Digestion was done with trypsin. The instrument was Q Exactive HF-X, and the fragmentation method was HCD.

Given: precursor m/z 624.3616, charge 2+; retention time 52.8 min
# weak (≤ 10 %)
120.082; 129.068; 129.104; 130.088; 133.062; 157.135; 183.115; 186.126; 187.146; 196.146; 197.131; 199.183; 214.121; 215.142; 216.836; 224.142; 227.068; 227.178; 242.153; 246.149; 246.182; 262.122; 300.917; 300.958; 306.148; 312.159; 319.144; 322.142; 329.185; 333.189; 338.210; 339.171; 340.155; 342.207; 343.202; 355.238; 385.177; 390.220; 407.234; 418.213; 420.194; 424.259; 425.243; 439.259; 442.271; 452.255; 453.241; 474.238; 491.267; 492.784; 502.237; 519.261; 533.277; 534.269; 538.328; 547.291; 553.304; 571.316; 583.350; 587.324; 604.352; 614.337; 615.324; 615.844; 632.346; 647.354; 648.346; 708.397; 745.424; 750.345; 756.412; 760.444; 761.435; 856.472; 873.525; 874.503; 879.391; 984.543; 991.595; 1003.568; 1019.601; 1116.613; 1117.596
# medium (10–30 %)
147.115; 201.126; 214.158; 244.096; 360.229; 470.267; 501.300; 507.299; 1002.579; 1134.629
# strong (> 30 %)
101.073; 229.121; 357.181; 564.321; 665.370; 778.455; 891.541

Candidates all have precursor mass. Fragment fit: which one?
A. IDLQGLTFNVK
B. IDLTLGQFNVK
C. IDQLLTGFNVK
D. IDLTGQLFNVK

Answer: C (IDQLLTGFNVK). Counting the matched b and y ions gives 10 for A, 8 for B, 15 for C and 8 for D.

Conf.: 0.99
Interpreted peaks: 147.115 (y1), 246.182 (y2), 360.229 (y3), 507.299 (y4), 564.321 (y5), 665.370 (y6), 333.189 (y6++), 778.455 (y7), 891.541 (y8), 1019.601 (y9), 1134.629 (y10), 229.121 (b2), 357.181 (b3), 470.267 (b4), 583.350 (b5), 129.104 (y1-H2O), 130.088 (y1-NH3), 343.202 (y3-NH3), 547.291 (y5-NH3), 647.354 (y6-H2O), 648.346 (y6-NH3), 760.444 (y7-H2O), 761.435 (y7-NH3), 873.525 (y8-H2O), 1002.579 (y9-NH3), 501.300 (y9-H2O++), 1116.613 (y10-H2O), 1117.596 (y10-NH3), 339.171 (b3-H2O), 340.155 (b3-NH3), 452.255 (b4-H2O), 453.241 (b4-NH3), 201.126 (a2), 329.185 (a3), 442.271 (a4), 615.844 (precursor-NH3++), 186.126 (int. NV-CO), 187.146 (int. LT-CO), 197.131 (int. LT-H2O), 199.183 (int. LL-CO), 214.121 (int. NV), 214.158 (int. QL-CO), 215.142 (int. LT), 227.178 (int. LL), 242.153 (int. QL), 244.096 (int. DQ), 262.122 (int. FN), 306.148 (int. TGF), 319.144 (int. GFN), 355.238 (int. QLL), 418.213 (int. GFNV), 420.194 (int. TGFN), 101.073 (imm(Q)), 120.082 (imm(F))